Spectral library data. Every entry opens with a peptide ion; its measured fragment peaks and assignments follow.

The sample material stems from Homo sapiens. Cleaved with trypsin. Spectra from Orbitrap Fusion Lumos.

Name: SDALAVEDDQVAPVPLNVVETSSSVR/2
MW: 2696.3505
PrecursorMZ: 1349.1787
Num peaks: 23
164.398 5
168.237 5
175.120 6 y_1
197.605 6
274.102 14 b_3
311.345 6
458.223 23 b_5
535.282 8 y_5
557.290 12 b_6
636.331 10 y_6
686.323 8 b_7
765.365 12 y_7
864.434 12 y_8
1044.451 13 b_10
1077.546 11 y_10
1098.489 8
1115.497 7
1143.503 10 b_11
1287.684 77 y_12
1483.814 100 y_14
1554.841 73 y_15
1653.900 12 y_16
1654.944 12
Estimated confidence: very strong, 99%

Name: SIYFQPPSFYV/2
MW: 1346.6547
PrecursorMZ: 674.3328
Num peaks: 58
118.086 6 y_1
119.049 4
120.072 2
120.080 26 F immonium
129.102 2
136.075 100 Y immonium
147.111 2
159.091 6
167.081 2 int(PS-H2O)
173.128 27 a_2
175.118 5
178.221 3
185.092 3 int(PS)
201.122 19 b_2
209.433 2
217.132 4
219.811 2
245.130 3
264.129 3
276.133 6 int(FQ)
281.149 20 y_2
282.145 12 int(PPS)
283.143 23 int(YF-CO)
285.331 2
311.138 16 int(YF)
311.172 3
314.149 4 int(PSF-H2O)
319.164 4
328.165 3
332.160 5 int(PSF)
364.186 29 b_3
401.217 8
411.203 12
429.212 16 int(PPSF)
439.198 9 int(YFQ)
455.720 3
467.231 5
483.258 4 a_4
493.250 3 b_4-H2O
495.221 4 int(PSFY)
508.223 2
511.255 7 b_4
522.235 5
564.281 12
592.278 11 int(PPSFY)
610.287 6
611.314 3 a_5
612.305 11 y_5
621.303 3 b_5-H2O
629.317 2
639.315 5 b_5
709.354 89 y_6
792.396 3
867.411 4
920.461 3 b_8
1049.508 3 b_9-H2O
1067.517 7 b_9
1102.579 4
Estimated confidence: very strong, 99%

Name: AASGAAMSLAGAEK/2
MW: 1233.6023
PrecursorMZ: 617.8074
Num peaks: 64
115.086 31 a_2
120.081 18
129.102 61 y_1-H2O
130.086 16 y_1-NH3
136.076 11
143.081 35 b_2
145.060 15 int(SG)
147.113 38 y_1
159.092 20
171.076 8
171.355 8
175.119 22
178.134 8
178.221 17
185.091 15
198.088 8 int(ASG-H2O)
200.104 8 int(GAA)
200.139 19
201.087 15 int(AE)
201.125 8 int(SL)
213.087 12
216.098 31 int(ASG)
228.134 32
230.114 21 b_3
231.149 8
242.113 10
244.166 84
251.150 10
258.145 13 y_2-H2O
260.198 17
269.125 24 b_4-H2O
272.171 11
276.157 15 y_2
287.136 39 b_4
288.121 9
310.174 8
313.152 13
330.180 11 a_5
340.163 26 b_5-H2O
358.171 21 b_5
375.201 12
377.183 20
384.189 8
389.255 13
391.237 27
403.218 14
404.214 34 y_4
411.202 8 b_6-H2O
429.210 10 b_6
442.160 18
475.254 43 y_5
588.340 18 y_6
601.328 21
608.798 9 precursor-H2O²⁺
675.372 80 y_7
679.327 9
806.413 86 y_8
811.373 10
821.390 11
877.449 100 y_9
948.490 22 y_10
1005.507 45 y_11
1074.525 8 y_12-H2O
1092.541 44 y_12
Estimated confidence: very strong, 99%